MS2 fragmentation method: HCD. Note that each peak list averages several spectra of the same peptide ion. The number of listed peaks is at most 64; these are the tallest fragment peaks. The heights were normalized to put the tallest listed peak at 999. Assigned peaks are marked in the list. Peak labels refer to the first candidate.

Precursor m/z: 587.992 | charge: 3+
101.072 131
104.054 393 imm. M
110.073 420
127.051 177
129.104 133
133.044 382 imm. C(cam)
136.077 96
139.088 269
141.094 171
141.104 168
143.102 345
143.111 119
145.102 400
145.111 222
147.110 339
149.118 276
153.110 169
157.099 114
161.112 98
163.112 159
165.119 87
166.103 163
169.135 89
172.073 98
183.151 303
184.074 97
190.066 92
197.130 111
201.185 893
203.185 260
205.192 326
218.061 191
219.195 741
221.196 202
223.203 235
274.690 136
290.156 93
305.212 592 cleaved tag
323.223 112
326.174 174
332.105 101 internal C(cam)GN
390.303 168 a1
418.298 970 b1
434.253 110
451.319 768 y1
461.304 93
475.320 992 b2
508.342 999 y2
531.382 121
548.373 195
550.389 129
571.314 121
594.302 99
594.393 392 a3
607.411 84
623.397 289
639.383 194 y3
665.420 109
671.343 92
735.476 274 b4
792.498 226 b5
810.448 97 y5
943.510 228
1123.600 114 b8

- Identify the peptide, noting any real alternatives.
  (itraq8)-IGFIGC(cam)GNMGK(itraq8) [firm, 99%]

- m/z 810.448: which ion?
  The ion y5 gives the peak at m/z 810.448; it corresponds to the last 5 residues (GNMGK), charge 1+.

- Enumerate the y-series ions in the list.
  y1, y2, y3 and y5.